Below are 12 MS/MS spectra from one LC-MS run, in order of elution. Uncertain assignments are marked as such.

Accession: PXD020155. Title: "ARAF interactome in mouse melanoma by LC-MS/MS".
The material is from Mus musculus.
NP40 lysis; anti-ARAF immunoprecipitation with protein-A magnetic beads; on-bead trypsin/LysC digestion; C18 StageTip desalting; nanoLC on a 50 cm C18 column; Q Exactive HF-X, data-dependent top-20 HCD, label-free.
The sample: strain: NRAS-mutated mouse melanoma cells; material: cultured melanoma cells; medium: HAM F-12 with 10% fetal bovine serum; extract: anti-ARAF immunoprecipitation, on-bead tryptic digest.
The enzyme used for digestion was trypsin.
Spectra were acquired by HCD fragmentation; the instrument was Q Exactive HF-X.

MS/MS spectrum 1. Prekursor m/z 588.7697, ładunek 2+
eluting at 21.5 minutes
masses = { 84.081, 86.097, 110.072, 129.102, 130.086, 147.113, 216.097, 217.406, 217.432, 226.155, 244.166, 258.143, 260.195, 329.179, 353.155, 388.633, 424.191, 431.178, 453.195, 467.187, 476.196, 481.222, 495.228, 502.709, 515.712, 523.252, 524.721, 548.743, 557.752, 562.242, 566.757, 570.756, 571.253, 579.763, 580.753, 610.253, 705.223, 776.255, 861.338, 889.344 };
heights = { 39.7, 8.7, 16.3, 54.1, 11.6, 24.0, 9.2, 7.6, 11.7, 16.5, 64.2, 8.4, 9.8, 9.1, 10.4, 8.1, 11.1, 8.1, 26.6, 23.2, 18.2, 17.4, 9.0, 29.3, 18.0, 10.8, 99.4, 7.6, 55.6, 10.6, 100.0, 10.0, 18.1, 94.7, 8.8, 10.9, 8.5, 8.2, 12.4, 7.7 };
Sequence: SQHAADTALPK, carrying a calcium ion in place of two protons (+37.947 Da) at an undetermined site [90%]
Neutral mass: 1175.525 Da
Annotated peaks:
84.081  K-NH3 immonium
86.097  L/I immonium
110.072  H immonium
129.102  y1-H2O
130.086  y1-NH3
147.113  y1
216.097  b2
226.155  y2-H2O
244.166  y2
353.155  b3
424.191  b4
467.187  b9 2+
481.222  y9 2+
495.228  b5
515.712  b10 2+
579.763  precursor-H2O 2+

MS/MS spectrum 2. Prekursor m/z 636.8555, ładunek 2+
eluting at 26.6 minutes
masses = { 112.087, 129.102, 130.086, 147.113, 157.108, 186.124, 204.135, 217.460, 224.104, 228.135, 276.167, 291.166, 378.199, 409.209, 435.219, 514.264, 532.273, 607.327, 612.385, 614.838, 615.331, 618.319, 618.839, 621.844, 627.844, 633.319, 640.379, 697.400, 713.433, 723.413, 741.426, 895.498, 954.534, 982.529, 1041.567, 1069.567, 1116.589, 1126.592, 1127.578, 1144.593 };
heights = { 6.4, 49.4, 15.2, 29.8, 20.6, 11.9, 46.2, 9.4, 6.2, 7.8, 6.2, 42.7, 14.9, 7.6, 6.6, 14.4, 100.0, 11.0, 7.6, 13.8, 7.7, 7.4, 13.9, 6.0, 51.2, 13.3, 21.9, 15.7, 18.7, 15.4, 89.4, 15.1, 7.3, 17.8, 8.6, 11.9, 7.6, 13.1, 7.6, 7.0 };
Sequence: RPVSTVTPGSSGK [90%]
Formula: C53H93N17O19
Calculated monoisotopic mass: 1271.6834 Da
Neutral mass: 1271.696 Da
Annotated peaks:
112.087  R-NH3 immonium
129.102  y1-H2O
130.086  y1-NH3
147.113  y1
186.124  y2-H2O
204.135  y2
291.166  y3
378.199  y4
435.219  y5
514.264  y6-H2O
532.273  y6
612.385  a6
627.844  precursor-H2O 2+
633.319  y7
640.379  b6
713.433  a7
723.413  b7-H2O
741.426  b7
895.498  b9
954.534  a10
982.529  b10
1041.567  a11
1069.567  b11
1116.589  y12
1126.592  b12

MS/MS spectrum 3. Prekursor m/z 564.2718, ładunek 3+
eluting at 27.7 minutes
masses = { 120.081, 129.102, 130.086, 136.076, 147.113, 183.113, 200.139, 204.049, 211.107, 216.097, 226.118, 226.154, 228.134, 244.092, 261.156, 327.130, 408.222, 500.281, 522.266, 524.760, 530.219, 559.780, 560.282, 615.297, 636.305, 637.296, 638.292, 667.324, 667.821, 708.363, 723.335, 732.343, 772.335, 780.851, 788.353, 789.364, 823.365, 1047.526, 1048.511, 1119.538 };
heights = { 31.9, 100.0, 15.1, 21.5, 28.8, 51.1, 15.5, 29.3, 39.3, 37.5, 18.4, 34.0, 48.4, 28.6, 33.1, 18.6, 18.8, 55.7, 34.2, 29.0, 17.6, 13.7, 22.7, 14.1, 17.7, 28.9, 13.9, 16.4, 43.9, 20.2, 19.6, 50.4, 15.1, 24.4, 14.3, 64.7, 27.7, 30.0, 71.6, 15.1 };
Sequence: LNESQAPKADN[Deamidated]NFNK [90%]; or LNESQAPKADNN[Deamidated]FNK [10%]
Formula: C71H111N21O27
Calculated monoisotopic mass: 1689.7958 Da
Neutral mass: 1689.794 Da
Annotated peaks (best match):
120.081  F immonium
129.102  y1-H2O
130.086  y1-NH3
147.113  y1
200.139  a2
211.107  b2-NH3
216.097  internal SQ
226.154  internal PK
228.134  b2
244.092  internal NE
261.156  y2
408.222  y3
522.266  y4
524.760  y9 2+
560.282  y10 2+
615.297  y11-H2O 2+
637.296  y5
667.821  y12 2+
723.335  b7-NH3
732.343  y13 2+
780.851  y14-NH3 2+
789.364  y14 2+
823.365  y7
1048.511  y9
1119.538  y10

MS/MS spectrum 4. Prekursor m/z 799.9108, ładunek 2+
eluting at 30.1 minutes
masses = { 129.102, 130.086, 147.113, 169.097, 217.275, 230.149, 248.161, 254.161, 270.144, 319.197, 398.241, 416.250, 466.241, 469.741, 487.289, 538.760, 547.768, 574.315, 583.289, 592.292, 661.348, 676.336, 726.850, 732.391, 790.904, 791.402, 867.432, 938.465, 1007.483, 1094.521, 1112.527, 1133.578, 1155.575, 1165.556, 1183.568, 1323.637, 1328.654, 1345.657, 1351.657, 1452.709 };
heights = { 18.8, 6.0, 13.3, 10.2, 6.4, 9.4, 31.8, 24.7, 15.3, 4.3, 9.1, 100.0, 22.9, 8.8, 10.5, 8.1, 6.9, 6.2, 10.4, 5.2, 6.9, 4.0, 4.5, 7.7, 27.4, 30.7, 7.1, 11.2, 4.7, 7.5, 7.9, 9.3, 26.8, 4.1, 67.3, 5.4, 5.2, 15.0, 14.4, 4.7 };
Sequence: PRPDSNSLASSAPATK [99%]
Formula: C66H111N21O25
Calculated monoisotopic mass: 1597.8060 Da
Neutral mass: 1597.807 Da
Annotated peaks:
129.102  y1-H2O
130.086  y1-NH3
147.113  y1
169.097  internal AP
230.149  y2-H2O
248.161  y2
254.161  b2
270.144  internal PAT
319.197  y3
398.241  y4-H2O
416.250  y4
466.241  b4
469.741  b9 2+
487.289  y5
547.768  b11-H2O 2+
574.315  y6
583.289  b12-H2O 2+
592.292  b12 2+
661.348  y7
676.336  b14 2+
726.850  b15 2+
732.391  y8
790.904  precursor-H2O 2+
791.402  precursor-NH3 2+
867.432  b8
938.465  b9
1007.483  b10-H2O
1094.521  b11-H2O
1112.527  b11
1133.578  y12
1155.575  a12
1165.556  b12-H2O
1183.568  b12
1345.657  y14
1351.657  b14
1452.709  b15

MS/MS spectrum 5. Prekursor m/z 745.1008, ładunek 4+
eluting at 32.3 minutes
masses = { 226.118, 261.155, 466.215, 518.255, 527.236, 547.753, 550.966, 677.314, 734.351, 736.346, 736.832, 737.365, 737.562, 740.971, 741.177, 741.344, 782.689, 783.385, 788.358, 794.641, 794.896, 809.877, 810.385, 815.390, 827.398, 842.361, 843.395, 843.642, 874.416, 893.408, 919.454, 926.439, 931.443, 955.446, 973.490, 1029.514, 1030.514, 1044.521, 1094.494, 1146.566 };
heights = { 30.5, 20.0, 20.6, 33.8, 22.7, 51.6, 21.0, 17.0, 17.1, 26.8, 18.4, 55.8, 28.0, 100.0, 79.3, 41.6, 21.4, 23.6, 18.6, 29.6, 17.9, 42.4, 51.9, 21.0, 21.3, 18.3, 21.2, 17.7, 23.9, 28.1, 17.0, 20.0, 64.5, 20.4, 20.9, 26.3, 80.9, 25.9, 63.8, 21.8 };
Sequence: unidentified
Neutral mass: 2976.374 Da

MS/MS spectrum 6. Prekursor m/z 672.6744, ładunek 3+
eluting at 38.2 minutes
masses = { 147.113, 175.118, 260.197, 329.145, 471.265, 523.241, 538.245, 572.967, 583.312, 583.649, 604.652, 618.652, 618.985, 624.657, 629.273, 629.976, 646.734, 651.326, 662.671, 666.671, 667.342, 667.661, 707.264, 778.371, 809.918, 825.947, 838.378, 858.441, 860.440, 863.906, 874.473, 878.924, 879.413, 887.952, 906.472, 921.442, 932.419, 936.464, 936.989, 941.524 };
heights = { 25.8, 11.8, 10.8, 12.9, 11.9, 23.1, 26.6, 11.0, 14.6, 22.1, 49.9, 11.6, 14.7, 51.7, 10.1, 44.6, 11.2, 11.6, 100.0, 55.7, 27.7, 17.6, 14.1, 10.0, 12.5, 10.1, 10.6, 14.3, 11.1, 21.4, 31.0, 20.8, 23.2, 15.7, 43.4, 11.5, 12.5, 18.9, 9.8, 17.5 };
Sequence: GSPGPQGAKEKPDGELLGIK and a calcium ion in place of two protons (+37.947 Da), position not fixed by the fragments [40%]
Neutral mass: 2015.001 Da
Annotated peaks:
147.113  y1
260.197  y2
471.265  y9 2+
538.245  b11 2+
624.657  y18 3+
666.671  precursor-H2O 3+
878.924  b18 2+
887.952  y17 2+
936.464  y18 2+
941.524  y9

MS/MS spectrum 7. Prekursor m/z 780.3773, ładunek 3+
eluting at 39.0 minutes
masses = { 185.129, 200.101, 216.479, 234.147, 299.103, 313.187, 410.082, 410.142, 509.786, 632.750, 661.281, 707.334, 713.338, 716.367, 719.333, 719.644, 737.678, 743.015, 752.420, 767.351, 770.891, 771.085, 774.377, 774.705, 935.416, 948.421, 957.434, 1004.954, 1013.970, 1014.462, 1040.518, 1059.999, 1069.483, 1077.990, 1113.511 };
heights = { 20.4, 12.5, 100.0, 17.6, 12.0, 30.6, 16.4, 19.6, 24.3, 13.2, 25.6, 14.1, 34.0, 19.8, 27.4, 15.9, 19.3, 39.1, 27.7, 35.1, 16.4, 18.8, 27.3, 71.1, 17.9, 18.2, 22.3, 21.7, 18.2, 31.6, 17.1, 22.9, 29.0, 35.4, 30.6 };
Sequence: IAQLEEQLDNETKERQAASK with a calcium ion in place of two protons (+37.947 Da); the site is not settled [40%]
Neutral mass: 2338.110 Da
Annotated peaks:
185.129  b2
200.101  internal AQ
234.147  y2
313.187  b3
509.786  y9 2+
767.351  b13-NH3 2+
774.377  precursor-H2O 3+
774.705  precursor-NH3 3+
948.421  y16-H2O 2+
957.434  y16 2+
1004.954  y17-H2O 2+
1013.970  y17 2+
1040.518  b9
1069.483  y18-NH3 2+
1077.990  y18 2+
1113.511  y19 2+

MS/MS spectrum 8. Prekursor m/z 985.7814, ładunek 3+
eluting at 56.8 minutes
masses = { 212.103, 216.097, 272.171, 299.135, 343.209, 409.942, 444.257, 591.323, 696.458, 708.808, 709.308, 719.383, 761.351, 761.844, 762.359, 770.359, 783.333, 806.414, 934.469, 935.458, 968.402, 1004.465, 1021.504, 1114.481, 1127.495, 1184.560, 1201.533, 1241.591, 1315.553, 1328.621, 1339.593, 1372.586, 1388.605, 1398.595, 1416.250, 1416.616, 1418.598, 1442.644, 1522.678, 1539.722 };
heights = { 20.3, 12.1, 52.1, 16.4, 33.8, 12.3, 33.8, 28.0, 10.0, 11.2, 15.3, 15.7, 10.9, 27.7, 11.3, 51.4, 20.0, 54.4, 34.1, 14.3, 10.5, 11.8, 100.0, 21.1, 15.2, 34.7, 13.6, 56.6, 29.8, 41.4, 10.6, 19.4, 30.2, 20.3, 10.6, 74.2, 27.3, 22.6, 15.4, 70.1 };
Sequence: GGYDGYR[Methyl]PSFSNTPNSGYSQSQFTAPR [55%]; or GGYD[Methyl]GYRPSFSNTPNSGYSQSQFTAPR [30%]
Neutral mass: 2954.322 Da
Annotated peaks (best match):
212.103  internal PN
216.097  internal NT
272.171  y2
299.135  internal PNS
343.209  y3
444.257  y4
591.323  y5
708.808  b13 2+
709.308  b13 2+ isotope
719.383  y6
761.351  y14-H2O 2+
761.844  y14-NH3 2+
770.359  y14 2+
783.333  b7
806.414  y7
934.469  y8
1004.465  y9-NH3
1021.504  y9
1114.481  b10
1184.560  y10
1201.533  b11
1241.591  y11
1315.553  b12
1328.621  y12
1339.593  y24 2+
1398.595  b13-H2O
1416.616  b13
1442.644  y13
1522.678  y14-NH3
1539.722  y14

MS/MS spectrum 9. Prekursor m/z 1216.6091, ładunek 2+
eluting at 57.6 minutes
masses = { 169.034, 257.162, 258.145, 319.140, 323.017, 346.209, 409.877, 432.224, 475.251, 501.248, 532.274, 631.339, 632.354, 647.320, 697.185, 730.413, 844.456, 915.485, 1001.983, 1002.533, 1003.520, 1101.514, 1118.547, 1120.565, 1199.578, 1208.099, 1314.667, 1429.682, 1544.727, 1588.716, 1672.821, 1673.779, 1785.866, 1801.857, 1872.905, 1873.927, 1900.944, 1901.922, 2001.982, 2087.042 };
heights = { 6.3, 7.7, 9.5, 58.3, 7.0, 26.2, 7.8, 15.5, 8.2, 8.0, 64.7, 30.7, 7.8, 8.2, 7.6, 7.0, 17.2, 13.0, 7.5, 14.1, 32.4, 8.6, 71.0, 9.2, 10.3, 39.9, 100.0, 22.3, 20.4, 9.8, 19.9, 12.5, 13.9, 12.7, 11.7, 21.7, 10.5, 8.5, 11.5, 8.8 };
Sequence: NGFIQSLKDDPSQSANVVGEAQK [75%]
Neutral mass: 2431.204 Da
Annotated peaks:
257.162  y2-H2O
258.145  y2-NH3
319.140  b3
346.209  y3
432.224  b4
475.251  y4
532.274  y5
631.339  y6
647.320  b6
730.413  y7
844.456  y8
915.485  y9
1002.533  y10
1003.520  b9
1101.514  b10-NH3
1118.547  b10
1199.578  y12-H2O
1208.099  precursor-NH3 2+
1314.667  y13
1429.682  y14
1544.727  y15
1672.821  y16
1785.866  y17
1801.857  b17
1872.905  y18
1900.944  b18
2087.042  b20

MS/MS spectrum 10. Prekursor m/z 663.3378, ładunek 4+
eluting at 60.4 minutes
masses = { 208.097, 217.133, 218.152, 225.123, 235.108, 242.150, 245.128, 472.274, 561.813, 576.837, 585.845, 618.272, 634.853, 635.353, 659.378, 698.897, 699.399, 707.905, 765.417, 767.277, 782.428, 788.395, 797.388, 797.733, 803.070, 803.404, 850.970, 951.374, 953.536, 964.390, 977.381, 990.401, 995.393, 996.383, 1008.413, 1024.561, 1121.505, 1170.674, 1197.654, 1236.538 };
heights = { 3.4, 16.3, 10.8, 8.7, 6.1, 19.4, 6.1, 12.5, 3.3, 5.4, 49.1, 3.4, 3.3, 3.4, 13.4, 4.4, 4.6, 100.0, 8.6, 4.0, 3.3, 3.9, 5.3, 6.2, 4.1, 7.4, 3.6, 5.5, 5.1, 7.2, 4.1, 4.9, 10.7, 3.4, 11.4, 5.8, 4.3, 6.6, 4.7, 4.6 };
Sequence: LQPSSSPETGLDPFPSRILKEEAK plus an aluminium ion in place of three protons (+23.958 Da), site not determined [40%]
Neutral mass: 2649.322 Da
Annotated peaks:
217.133  internal PF-CO
218.152  y2
225.123  b2-NH3
242.150  b2
245.128  internal PF
472.274  y12 3+
576.837  y10-H2O 2+
585.845  y10 2+
659.378  y11 2+
698.897  y12-H2O 2+
699.399  y6-H2O
707.905  y12 2+
765.417  y13 2+
990.401  b10-H2O
1008.413  b10
1121.505  b11
1170.674  y10
1236.538  b12

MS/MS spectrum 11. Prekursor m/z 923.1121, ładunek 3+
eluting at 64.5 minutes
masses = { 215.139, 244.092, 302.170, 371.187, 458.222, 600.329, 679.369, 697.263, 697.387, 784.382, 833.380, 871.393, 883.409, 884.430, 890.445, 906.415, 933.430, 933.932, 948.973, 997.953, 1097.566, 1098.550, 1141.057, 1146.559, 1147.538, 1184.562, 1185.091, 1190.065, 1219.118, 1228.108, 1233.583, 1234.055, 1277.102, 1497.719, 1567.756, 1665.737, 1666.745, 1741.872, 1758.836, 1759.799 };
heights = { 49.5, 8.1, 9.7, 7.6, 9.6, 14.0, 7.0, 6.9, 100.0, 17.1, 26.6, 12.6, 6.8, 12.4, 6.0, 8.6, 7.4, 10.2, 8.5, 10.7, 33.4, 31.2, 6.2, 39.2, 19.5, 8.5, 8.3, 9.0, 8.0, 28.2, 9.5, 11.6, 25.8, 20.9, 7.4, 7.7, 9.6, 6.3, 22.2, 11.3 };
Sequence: TISSSPSIESLPGGREFTGS[Phospho]PPPSATK [65%]; or TISSSPSIESLPGGREFT[Phospho]GSPPPSATK [20%]
Neutral mass: 2766.314 Da
Annotated peaks (best match):
215.139  b2
302.170  b3
371.187  b4-H2O
458.222  b5-H2O
600.329  y6
679.369  y7-H2O
697.387  y7
784.382  y16-H3PO4 2+
833.380  y16 2+
884.430  b9-H2O
890.445  precursor-H3PO4 3+
933.430  y18 2+
933.932  y18 2+ isotope
948.973  y19-H3PO4 2+
997.953  y19 2+
1097.566  y22-H3PO4 2+
1141.057  y23-H3PO4 2+
1146.559  y22 2+
1190.065  y23 2+
1228.108  y25-H3PO4 2+
1233.583  y24 2+
1277.102  y25 2+
1567.756  y16-H3PO4
1665.737  y16
1666.745  y16 isotope

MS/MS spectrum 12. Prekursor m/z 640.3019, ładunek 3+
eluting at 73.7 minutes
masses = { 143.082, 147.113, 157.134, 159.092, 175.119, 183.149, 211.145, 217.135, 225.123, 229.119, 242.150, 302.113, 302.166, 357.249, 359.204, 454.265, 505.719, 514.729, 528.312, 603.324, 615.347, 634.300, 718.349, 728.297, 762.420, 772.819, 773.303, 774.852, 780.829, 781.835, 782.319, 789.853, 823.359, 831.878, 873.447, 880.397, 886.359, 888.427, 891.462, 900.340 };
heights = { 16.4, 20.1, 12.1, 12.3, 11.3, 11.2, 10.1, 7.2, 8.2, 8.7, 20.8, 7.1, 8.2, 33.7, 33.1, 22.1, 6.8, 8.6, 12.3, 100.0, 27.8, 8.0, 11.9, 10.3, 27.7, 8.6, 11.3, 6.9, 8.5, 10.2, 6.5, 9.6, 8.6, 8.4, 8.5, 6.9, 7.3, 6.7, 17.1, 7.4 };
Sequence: AAIDWFDGKEFSGNPIK + an aluminium ion in place of three protons (+23.958 Da) (site open) [90%]
Neutral mass: 1917.884 Da
Annotated peaks:
143.082  b2
147.113  y1
159.092  W immonium
183.149  internal PI-CO
211.145  internal PI
229.119  internal ID
302.113  internal DW
357.249  y3
454.265  y4-NH3
505.719  b9-H2O 2+
514.729  b9 2+
528.312  y5
615.347  y6
634.300  precursor-H2O 3+
762.420  y7
772.819  b14-H2O 2+
773.303  b14-NH3 2+
774.852  y13 2+
781.835  b14 2+
823.359  y14-H2O 2+
873.447  y8-H2O
880.397  y15-NH3 2+
891.462  y8
900.340  b8